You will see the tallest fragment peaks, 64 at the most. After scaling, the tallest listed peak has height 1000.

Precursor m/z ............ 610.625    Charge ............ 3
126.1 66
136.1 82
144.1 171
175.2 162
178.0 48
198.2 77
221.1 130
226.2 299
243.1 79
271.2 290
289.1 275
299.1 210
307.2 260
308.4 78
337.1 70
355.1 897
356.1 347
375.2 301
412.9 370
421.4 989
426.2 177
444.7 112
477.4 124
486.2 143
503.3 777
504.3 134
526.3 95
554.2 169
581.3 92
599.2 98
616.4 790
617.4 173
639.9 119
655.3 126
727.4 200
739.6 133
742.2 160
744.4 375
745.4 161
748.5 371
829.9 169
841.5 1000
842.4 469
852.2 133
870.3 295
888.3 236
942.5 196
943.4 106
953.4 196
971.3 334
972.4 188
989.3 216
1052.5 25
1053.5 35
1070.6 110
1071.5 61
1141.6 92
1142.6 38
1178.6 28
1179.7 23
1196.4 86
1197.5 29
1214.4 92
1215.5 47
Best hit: [Acetyl]-EYGC[Carbamidomethyl]HAQTPQIQSIR 65%; else something unlisted 35%
Peak assignments: 841.5 is y7, 421.4 is y7^2, 616.4 is y5, 503.3 is y4, 842.4 is y7 isotope, 744.4 is y6, 748.5 is y13^2, 971.3 is b8-H2O, 375.2 is y3, 271.2 is y2-NH3, 307.2 is a2, 888.3 is b7, 989.3 is b8, 727.4 is y6-NH3, 942.5 is y8, 972.4 is b8-H2O isotope, 617.4 is y5 isotope, 144.1 is a1, 829.9 is y14^2, 175.2 is y1, 745.4 is y6 isotope, 742.2 is b6-H2O, 486.2 is y4-NH3 or b8-H2O^2, 504.3 is y4 isotope, 739.6 is y13-H2O^2, 655.3 is b11-H2O^2, 639.9 is y11^2, 444.7 is b7^2, 1070.6 is y9, 943.4 is y8 isotope, 1214.4 is b10, 1141.6 is y10, 1196.4 is b10-H2O, 136.1 is Y immonium, 1071.5 is y9 isotope, 1215.5 is b10 isotope, 1142.6 is y10 isotope, 1053.5 is y9-NH3, 1197.5 is b10-H2O isotope, 1052.5 is y9-H2O

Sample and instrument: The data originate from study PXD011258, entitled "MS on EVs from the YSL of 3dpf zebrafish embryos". Taxon: Danio rerio. Embryos dissociated with collagenase I; exosomes isolated from supernatant by ultracentrifugation; GFP-trap enrichment; nanoLC C18 100 min gradient on Orbitrap Fusion, HCD with ion trap MS2. Peptides were produced with trypsin as the protease. Acquired on LTQ Orbitrap with HCD. Fragment tolerance: 0.5 m/z.